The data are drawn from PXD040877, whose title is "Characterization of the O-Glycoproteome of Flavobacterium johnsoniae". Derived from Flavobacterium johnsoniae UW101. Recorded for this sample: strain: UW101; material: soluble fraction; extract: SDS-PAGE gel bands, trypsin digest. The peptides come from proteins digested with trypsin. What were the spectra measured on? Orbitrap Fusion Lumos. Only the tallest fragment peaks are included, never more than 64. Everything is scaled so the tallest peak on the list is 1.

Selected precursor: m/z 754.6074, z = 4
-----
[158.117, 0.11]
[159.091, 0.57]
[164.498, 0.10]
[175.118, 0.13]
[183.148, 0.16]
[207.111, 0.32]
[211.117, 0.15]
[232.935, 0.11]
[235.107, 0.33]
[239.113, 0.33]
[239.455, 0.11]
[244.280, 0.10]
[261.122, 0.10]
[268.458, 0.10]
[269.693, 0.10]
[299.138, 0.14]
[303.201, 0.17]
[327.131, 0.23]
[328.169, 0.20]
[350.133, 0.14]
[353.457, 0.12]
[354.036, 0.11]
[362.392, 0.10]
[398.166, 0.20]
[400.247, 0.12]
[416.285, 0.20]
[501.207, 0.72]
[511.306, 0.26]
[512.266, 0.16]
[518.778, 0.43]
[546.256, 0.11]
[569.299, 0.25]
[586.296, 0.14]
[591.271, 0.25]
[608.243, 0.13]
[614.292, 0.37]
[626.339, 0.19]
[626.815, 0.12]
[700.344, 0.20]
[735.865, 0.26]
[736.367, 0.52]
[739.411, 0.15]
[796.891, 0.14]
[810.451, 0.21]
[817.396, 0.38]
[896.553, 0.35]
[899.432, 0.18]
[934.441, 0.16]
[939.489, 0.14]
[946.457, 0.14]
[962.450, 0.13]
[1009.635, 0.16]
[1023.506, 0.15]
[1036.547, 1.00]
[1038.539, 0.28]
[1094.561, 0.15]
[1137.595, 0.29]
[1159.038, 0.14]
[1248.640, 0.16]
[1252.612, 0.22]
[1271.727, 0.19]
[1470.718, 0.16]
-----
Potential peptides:
  YADQLINSGWAYYAFDTPEALDAHRK, probability 99%
Explained intensity: 50% | Bonds covered: 16 of 25 | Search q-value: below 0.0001 | Source protein: Glutamate--tRNA ligase (gltX, A5FL73) | Residues: 95-120 | Protein's organism: Flavobacterium johnsoniae | Residues the ladder does not order: Y1-A2, Q4-L5, I6-G9, A11-Y12, A23-K26
Annotation: 159.091 (Imm-W) | 207.111 (a2) | 235.107 (b2) | 299.138 (internal YY-CO) | 327.131 (internal YY) | 350.133 (b3) | 398.166 (internal AYY) | 511.306 (y4) | 518.778 (y9 2+) | 569.299 (y10 2+) | 591.271 (b5) | 626.339 (y5) | 626.815 (y11 2+) | 700.344 (y12 2+) | 735.865 (y13 2+) | 739.411 (y6) | 810.451 (y7) | 817.396 (y14 2+) | 934.441 (y16 2+) | 939.489 (y8) | 962.450 (b9) | 1036.547 (y9) | 1137.595 (y10) | 1252.612 (y11) | 1470.718 (y13)